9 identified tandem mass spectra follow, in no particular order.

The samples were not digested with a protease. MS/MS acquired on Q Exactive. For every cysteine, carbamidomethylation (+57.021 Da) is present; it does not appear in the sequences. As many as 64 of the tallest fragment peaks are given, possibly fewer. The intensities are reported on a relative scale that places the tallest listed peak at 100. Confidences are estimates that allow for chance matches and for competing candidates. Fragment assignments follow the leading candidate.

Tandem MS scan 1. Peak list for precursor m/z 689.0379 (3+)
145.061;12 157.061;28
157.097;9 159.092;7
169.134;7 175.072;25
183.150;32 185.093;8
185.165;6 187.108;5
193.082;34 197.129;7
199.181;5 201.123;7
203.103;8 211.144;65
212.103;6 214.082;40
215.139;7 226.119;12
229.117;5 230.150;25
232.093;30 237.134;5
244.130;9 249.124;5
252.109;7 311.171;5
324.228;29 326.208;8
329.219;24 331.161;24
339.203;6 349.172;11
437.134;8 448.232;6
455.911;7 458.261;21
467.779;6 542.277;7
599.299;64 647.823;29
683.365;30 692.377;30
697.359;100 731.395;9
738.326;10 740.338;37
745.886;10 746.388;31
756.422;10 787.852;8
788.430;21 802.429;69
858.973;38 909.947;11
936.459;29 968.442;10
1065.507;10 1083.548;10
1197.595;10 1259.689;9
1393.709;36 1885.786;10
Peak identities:
193.082 y_2 +SS
349.172 y_4 +VG
230.150 b_2 +TK
329.219 b_3 +V
458.261 b_4 +E
1083.548 b_9
542.277 b_9²⁺
1197.595 b_10 +N
599.299 b_10²⁺
647.823 b_11²⁺ +P
1393.709 b_12 +V
697.359 b_12²⁺
745.886 b_13²⁺ +P
802.429 b_14²⁺ +L
858.973 b_15²⁺ +I
175.072 y_2-H2O
232.093 y_3-H2O
331.161 y_4-H2O
683.365 parent-NH3³⁺
145.061 internal GS
157.097 internal VG
169.134 internal PV-CO
183.150 internal PL-CO
197.129 internal PV
201.123 internal VE-CO
211.144 internal PL
212.103 internal NP
226.119 internal VGS-H2O
229.117 internal VE
237.134 internal VH
244.130 internal VGS
252.109 internal HN
311.171 internal NPV
324.228 internal PLI
448.232 internal VHNP
740.338 internal PYEVHN
Candidate peptides: {"TKVEPYEVHNPVPLIVGSS": "99%"}
Modified residues: none

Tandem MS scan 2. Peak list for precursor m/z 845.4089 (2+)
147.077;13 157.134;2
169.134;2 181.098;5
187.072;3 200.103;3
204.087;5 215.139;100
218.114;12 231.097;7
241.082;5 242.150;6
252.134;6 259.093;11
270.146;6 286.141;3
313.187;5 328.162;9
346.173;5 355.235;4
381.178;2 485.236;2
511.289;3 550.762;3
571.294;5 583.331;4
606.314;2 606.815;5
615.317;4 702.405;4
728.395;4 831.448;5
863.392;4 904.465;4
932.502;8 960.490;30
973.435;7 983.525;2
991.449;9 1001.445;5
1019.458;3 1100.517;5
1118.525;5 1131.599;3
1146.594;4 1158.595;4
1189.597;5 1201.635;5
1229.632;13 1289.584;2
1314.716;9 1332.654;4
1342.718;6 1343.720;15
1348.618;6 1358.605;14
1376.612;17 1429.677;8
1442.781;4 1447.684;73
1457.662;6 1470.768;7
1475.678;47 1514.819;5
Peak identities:
215.139 y_2 +PV
983.525 y_10
1146.594 y_11 +Y
1332.654 y_13 +GE
259.093 b_2 +EE
863.392 b_7
991.449 b_8 +Q
1289.584 b_12
1376.612 b_13 +S
1475.678 b_14 +V
241.082 b_2-H2O
973.435 b_8-H2O
1358.605 b_13-H2O
1457.662 b_14-H2O
231.097 a_2
1348.618 a_13
1447.684 a_14
187.072 internal GE
286.141 internal EVG
485.236 internal PSGGSV
Candidate peptides: {"EEVGEYRQPSGGSVPV": "99%"}
Modified residues: none

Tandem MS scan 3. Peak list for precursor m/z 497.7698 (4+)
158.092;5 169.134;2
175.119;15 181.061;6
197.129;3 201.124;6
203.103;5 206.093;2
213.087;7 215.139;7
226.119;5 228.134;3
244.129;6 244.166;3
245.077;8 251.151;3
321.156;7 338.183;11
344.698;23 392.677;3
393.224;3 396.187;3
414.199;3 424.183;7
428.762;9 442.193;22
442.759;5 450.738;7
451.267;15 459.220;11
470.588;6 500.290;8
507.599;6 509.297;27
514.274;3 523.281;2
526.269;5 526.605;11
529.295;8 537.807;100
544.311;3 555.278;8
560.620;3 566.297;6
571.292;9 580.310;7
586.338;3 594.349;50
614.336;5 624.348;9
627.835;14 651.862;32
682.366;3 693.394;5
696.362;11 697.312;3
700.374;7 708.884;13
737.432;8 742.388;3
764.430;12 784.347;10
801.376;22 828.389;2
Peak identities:
175.119 y_1 +R
338.183 y_2 +Y
451.267 y_3 +I
580.310 y_4 +E
693.394 y_5 +L
764.430 y_6 +A
509.297 y_8²⁺ +PR
537.807 y_9²⁺ +G
594.349 y_10²⁺ +L
651.862 y_11²⁺ +D
708.884 y_12²⁺ +N
244.129 b_2 +KD
459.220 b_4 +TN
801.376 b_7 +LND
158.092 y_1-NH3
321.156 y_2-NH3
500.290 y_8-H2O²⁺
529.295 y_9-NH3²⁺
700.374 y_12-NH3²⁺
226.119 b_2-H2O
442.193 b_4-NH3
555.278 b_5-NH3
784.347 b_7-NH3
392.677 b_7-NH3²⁺
696.362 b_13-NH3²⁺
228.134 internal NL
Candidate peptides: {"KDTNLNDLGPRALEIYR": "99%"}
Modified residues: none | Source protein: Disintegrin and metalloproteinase domain-containing protein 8 (Adam8, Q05910)

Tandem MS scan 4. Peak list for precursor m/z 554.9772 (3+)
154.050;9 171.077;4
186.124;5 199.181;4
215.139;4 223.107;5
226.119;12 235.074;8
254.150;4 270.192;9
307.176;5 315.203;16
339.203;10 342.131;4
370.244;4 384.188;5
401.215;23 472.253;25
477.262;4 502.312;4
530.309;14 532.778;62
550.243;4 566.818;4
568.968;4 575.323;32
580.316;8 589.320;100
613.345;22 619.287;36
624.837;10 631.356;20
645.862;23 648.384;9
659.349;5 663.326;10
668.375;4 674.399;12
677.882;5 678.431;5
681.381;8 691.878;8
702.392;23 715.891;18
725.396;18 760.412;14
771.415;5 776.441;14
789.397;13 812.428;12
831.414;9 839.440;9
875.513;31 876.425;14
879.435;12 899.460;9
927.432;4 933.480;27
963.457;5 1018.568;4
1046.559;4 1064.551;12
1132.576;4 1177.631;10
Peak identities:
215.139 y_2 +VP
370.244 b_4
839.440 b_9
1064.551 b_11 +PQ
532.778 b_11²⁺
1177.631 b_12 +L
589.320 b_12²⁺
645.862 b_13²⁺ +I
681.381 b_14²⁺ +A
580.316 b_12-H2O²⁺
715.891 b_15-H2O²⁺
339.203 internal PQL
Candidate peptides: {"LGKASSAHSPQLIASVP": "90%"}
Modified residues: none

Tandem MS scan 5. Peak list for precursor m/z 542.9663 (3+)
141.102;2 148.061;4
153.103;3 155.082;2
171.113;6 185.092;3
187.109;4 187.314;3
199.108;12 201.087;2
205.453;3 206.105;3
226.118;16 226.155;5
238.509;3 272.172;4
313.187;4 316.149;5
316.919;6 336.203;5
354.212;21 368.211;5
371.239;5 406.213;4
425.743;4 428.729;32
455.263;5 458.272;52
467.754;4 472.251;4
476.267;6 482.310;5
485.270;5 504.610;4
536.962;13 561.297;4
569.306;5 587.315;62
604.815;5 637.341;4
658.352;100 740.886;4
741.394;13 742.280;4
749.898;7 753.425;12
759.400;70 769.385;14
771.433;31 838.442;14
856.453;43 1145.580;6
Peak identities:
272.172 y_2 +RP
371.239 y_3 +V
458.272 y_4 +S
587.315 y_5 +E
658.352 y_6 +A
759.400 y_7 +T
856.453 y_8 +P
428.729 y_8²⁺
472.251 y_9²⁺ +S
1145.580 y_11 +TT
637.341 y_12²⁺ +K
749.898 y_14²⁺ +PQ
226.155 b_2 +KP
354.212 b_3 +Q
482.310 b_4 +K
771.433 b_7 +TTS
485.270 b_9²⁺ +PT
569.306 y_5-H2O
741.394 y_7-H2O
838.442 y_8-H2O
740.886 y_14-H2O²⁺
336.203 b_3-H2O
753.425 b_7-H2O
425.743 b_8-H2O²⁺
476.267 b_9-H2O²⁺
536.962 parent-H2O³⁺
171.113 internal PT-CO
185.092 internal SP
187.109 internal SV
199.108 internal PT
201.087 internal AE
226.118 internal PQ
316.149 internal ESV
455.263 internal PQKT
Candidate peptides: {"KPQKTTSPTAESVRP": "99%"}
Modified residues: none | Source protein: Hormone-sensitive lipase (Lipe, P54310)

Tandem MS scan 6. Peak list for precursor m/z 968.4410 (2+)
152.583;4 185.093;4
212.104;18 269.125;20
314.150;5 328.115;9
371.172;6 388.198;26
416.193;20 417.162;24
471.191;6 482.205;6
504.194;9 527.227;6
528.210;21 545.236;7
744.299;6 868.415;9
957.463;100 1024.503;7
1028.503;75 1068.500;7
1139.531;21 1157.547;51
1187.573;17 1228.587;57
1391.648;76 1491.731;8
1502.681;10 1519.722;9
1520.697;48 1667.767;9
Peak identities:
417.162 y_4
504.194 y_5 +S
957.463 y_9
1028.503 y_10 +A
1157.547 y_11 +E
1228.587 y_12 +A
1391.648 y_13 +Y
1520.697 y_14 +E
1667.767 y_15 +F
269.125 b_3 +GPN
416.193 b_4 +F
545.236 b_5 +E
1519.722 b_14
1139.531 y_11-H2O
527.227 b_5-H2O
528.210 b_5-NH3
1502.681 b_14-NH3
388.198 a_4
1491.731 a_14
185.093 internal PS
212.104 internal PN
328.115 internal PDD
Candidate peptides: {"GPNFEYAEAPSRLSPDDA": "99%"}
Modified residues: none | Source protein: Lipoprotein lipase (Lpl, P11152)

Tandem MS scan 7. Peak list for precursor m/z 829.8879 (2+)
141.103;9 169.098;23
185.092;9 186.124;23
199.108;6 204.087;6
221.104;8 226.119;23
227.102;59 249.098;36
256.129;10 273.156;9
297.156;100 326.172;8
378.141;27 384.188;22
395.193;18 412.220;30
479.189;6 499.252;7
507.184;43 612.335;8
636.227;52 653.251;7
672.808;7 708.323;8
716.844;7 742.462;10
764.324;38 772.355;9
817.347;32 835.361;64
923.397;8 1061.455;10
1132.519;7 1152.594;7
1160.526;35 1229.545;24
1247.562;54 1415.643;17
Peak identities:
412.220 y_4
499.252 y_5 +S
1152.594 y_11
249.098 b_2 +[-17.0265]-QH
378.141 b_3 +E
507.184 b_4 +E
636.227 b_5 +E
764.324 b_6 +K
835.361 b_7 +A
1061.455 b_9 +PE
1160.526 b_10 +V
1247.562 b_11 +S
672.808 b_12²⁺ +P
1415.643 b_13 +A
708.323 b_13²⁺
772.355 b_14²⁺ +Q
226.119 y_2-H2O
227.102 y_2-NH3
297.156 y_3-H2O
395.193 y_4-NH3
817.347 b_7-H2O
1229.545 b_11-H2O
221.104 a_2
479.189 a_4
141.103 internal AP-CO
169.098 internal AP
185.092 internal SP
256.129 internal SPA
326.172 internal PEV
384.188 internal SPAQ
Candidate peptides: {"[-17.0265]-QHEEEKAPEVSPAQP": "99%"}
Modified residues: cyclisation to pyroglutamate on the N-terminus | Source protein: Protein PRRC2C (Prrc2c, Q3TLH4)

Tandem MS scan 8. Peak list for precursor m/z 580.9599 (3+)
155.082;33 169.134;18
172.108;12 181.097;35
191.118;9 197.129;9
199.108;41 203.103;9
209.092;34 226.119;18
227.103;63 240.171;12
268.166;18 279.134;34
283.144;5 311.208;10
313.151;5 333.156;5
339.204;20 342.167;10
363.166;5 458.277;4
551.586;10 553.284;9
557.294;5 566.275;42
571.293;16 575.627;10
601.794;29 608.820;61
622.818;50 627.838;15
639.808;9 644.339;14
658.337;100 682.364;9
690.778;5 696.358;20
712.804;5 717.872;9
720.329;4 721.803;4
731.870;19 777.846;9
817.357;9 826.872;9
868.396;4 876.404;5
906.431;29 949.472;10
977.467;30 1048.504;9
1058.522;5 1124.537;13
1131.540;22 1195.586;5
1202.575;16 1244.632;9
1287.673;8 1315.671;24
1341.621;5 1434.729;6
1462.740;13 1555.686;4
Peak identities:
279.134 y_2 +YP
906.431 b_7
977.467 b_8 +A
1131.540 b_10 +PG
566.275 b_10²⁺
1244.632 b_11 +I
622.818 b_11²⁺
1315.671 b_12 +A
658.337 b_12²⁺
1462.740 b_13 +F
731.870 b_13²⁺
339.204 b_3-H2O
949.472 a_8
1287.673 a_12
1434.729 a_13
226.119 internal APG
268.166 internal PGI
Candidate peptides: {"KEVDRYDAPGIAFYP": "90%"}
Modified residues: none | Source protein: Proton-activated chloride channel (Pacc1, Q9D771)

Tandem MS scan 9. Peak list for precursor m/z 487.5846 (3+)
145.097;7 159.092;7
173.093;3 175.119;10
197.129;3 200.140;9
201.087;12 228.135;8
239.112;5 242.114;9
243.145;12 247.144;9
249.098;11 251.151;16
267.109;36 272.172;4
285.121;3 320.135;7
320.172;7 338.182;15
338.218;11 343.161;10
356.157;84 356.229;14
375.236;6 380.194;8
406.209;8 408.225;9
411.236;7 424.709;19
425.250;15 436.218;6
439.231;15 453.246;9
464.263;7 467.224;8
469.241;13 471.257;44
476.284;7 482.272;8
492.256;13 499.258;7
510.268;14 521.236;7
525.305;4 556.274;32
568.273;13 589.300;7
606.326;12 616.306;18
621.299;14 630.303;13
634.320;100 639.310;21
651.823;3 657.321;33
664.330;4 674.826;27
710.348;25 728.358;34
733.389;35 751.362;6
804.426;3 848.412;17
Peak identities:
356.157 y_3 +HEA
469.241 y_4 +I
556.274 y_5 +S
657.321 y_6 +T
728.358 y_7 +A
243.145 b_2 +KN
356.229 b_3 +L
471.257 b_4 +D
634.320 b_5 +Y
733.389 b_6 +V
804.426 b_7 +A
201.087 y_2-H2O
639.310 y_6-H2O
710.348 y_7-H2O
338.218 b_3-H2O
616.306 b_5-H2O
606.326 a_5
145.097 internal AT-CO
173.093 internal AT
200.140 internal NL-CO
228.135 internal NL
239.112 internal HE-CO
249.098 internal HE-H2O
251.151 internal IH
267.109 internal HE
320.172 internal SIH-H2O
338.182 internal SIH
343.161 internal NLD
380.194 internal IHE
439.231 internal TSIH
467.224 internal SIHE
Candidate peptides: {"KNLDYVATSIHEA": "99%"}
Modified residues: none | Source protein: Aspartate aminotransferase, cytoplasmic (Got1, P05201)